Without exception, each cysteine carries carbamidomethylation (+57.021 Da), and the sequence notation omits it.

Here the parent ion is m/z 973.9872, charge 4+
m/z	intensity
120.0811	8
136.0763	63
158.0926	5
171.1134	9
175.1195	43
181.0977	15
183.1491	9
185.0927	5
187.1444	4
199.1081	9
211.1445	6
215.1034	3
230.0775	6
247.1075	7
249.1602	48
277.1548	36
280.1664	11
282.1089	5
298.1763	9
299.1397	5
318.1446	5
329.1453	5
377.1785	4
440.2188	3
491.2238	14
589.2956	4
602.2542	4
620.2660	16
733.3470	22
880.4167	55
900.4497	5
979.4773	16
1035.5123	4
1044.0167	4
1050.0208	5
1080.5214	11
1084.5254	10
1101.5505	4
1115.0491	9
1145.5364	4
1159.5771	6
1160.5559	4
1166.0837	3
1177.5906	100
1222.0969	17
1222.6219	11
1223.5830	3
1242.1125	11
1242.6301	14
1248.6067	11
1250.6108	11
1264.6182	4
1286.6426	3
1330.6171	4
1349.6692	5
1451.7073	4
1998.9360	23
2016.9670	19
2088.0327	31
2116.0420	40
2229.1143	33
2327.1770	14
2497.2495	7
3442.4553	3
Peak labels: y1 (175.12), y3 (377.18), y4 (491.22), y5 (620.27), y6 (733.35), y7 (880.42), y8 (979.48), y9 (1080.52), y10 (1177.59), y10^2 (589.30), y12 (1349.67), b2 (277.15), b3 (440.22), b19 (2016.97), b20 (2116.04), b21 (2229.11), y1-NH3 (158.09), y5-H2O (602.25), y10-H2O (1159.58), y10-NH3 (1160.56), y23-NH3^2 (1222.62), b19-H2O (1998.94), a2 (249.16), a20 (2088.03), int. AV (171.11), int. PT-H2O (181.10), int. PI-CO (183.15), int. PT (199.11), int. PI (211.14), int. VD (215.10), int. PIS-H2O (280.17), int. PIS (298.18), Imm-F (120.08), Imm-Y (136.08)
Interpretation: IYYTAVDNVGNLAPISVTSVIVDTTAPTVFIENSDR, carrying a calcium ion in place of two protons (+37.947 Da) at an undetermined site
Estimated probability: 40%
Next best: something else (60%)

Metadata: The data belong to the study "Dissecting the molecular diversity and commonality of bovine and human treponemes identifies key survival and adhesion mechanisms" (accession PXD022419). Sample details: material: cell pellet. enzyme=trypsin. Note that the instrument was Q Exactive.